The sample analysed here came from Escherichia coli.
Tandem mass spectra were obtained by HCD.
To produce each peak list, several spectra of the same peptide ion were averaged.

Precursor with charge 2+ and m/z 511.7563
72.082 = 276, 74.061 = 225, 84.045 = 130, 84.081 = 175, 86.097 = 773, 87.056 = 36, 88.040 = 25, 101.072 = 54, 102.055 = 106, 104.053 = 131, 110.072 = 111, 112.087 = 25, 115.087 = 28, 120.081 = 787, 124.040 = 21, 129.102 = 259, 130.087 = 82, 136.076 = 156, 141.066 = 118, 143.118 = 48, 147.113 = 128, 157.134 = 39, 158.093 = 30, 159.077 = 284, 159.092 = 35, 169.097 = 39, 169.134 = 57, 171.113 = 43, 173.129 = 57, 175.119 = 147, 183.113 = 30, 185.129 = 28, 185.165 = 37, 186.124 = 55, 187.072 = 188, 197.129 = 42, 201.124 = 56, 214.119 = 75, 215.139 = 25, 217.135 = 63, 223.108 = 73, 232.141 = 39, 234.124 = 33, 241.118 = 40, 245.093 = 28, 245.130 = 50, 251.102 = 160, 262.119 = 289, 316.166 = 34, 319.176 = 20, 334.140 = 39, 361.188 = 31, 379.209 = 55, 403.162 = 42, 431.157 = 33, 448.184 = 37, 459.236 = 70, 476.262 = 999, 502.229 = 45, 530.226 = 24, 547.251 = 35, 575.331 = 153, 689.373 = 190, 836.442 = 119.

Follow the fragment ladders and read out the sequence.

From precursor m/z 511.7563 and charge 2+, the neutral mass comes to 1021.498 Da.

Reading the y ions from the C-terminus, with water plus a proton (19.018) as the start:
y1 175.119: +156.101 = R
y2 232.141: +57.022 = G
y3 379.209: +147.068 = F
y4 476.262: +97.053 = P
y5 575.331: +99.069 = V
y6 689.373: +114.042 = N
y7 836.442: +147.069 = F
Final y -> MH+: 186.06 = a gap that could be W, or A + D, or E + G

The b series is read from the N-terminus and starts from a proton (1.007):
b ion 187.072: +186.065 = a gap that could be W, or A + D, or E + G
b ion 334.140: +147.068 = F
b ion 448.184: +114.044 = N
b ion 547.251: +99.067 = V

Partial sequence: [186.065 Da]FNVPFGR.

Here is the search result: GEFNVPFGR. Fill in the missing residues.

186.065 Da is GE, whose residues add up to 186.064.
Total: 1021.498 Da calculated, 1021.498 Da from the precursor.

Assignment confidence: very strong, 99%
Ion assignments: imm. V at 72.082, imm. E-H2O at 84.045, imm. N at 87.056, imm. E at 102.055, imm. R-NH3 at 112.087, imm. F at 120.081, y1-NH3 at 158.093, a2 at 159.077, internal-VP-CO at 169.134, y1 at 175.119, internal-NV-CO at 186.124, b2 at 187.072, internal-VP at 197.129, internal-NV at 214.119, internal-PF-CO at 217.135, y2 at 232.141, internal-FN-CO at 234.124, internal-PF at 245.130, internal-FN at 262.119, b3 at 334.140, internal-FNV at 361.188, y3 at 379.209, b4-NH3 at 431.157, b4 at 448.184, y4-NH3 at 459.236, y4 at 476.262, b5-NH3 at 530.226, b5 at 547.251, y5 at 575.331, y6 at 689.373, y7 at 836.442